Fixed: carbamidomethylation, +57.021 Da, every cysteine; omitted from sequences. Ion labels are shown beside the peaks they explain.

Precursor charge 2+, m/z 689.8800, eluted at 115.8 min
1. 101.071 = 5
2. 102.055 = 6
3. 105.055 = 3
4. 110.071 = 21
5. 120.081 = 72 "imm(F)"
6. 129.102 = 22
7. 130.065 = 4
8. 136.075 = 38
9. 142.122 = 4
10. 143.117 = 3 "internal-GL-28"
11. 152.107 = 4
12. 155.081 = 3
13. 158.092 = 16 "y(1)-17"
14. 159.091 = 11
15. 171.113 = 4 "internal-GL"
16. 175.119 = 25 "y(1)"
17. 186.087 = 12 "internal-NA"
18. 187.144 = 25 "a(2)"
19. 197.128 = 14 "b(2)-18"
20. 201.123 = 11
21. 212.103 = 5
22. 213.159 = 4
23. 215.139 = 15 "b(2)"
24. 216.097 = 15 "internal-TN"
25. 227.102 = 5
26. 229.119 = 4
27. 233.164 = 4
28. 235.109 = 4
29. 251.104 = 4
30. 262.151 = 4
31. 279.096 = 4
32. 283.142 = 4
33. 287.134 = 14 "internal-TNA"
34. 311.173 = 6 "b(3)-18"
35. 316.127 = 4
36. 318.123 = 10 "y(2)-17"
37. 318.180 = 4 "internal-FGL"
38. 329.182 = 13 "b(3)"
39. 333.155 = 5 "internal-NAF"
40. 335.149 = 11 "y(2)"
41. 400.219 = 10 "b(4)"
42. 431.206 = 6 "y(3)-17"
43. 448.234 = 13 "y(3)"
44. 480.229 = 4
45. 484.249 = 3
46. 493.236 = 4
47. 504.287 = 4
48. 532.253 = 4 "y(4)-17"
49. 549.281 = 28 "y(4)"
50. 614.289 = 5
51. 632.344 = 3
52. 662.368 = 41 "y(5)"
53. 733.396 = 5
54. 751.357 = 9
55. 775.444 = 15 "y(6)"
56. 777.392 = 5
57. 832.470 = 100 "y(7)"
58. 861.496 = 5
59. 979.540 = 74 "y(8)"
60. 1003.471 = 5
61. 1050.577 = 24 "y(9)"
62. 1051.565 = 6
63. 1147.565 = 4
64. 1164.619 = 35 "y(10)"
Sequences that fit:
  LTNAFGLLTLCR, probability 99%
Modified residues: only the fixed ones | Cleavages seen: 10 of 11 | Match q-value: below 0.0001 | From protein: Major facilitator superfamily (MFS) profile domain-containing protein (MEDL_10382, A0A8S3QGH7) | Protein positions: 492-503 | Species: Mytilus edulis | Residues the ladder does not order: L1-T2

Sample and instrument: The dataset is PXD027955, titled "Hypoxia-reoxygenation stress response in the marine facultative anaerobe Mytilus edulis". The sample material stems from Mytilus edulis. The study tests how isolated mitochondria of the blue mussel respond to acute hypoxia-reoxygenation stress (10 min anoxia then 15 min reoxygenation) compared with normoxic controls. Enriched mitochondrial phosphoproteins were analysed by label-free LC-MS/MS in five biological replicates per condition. Conditions of this sample: material: digestive gland mitochondria; extract: phosphoprotein enrichment; treatment: hypoxia-reoxygenation (10 min anoxia, 15 min reoxygenation). The protein sample was treated with trypsin for digestion. MS used: Q Exactive.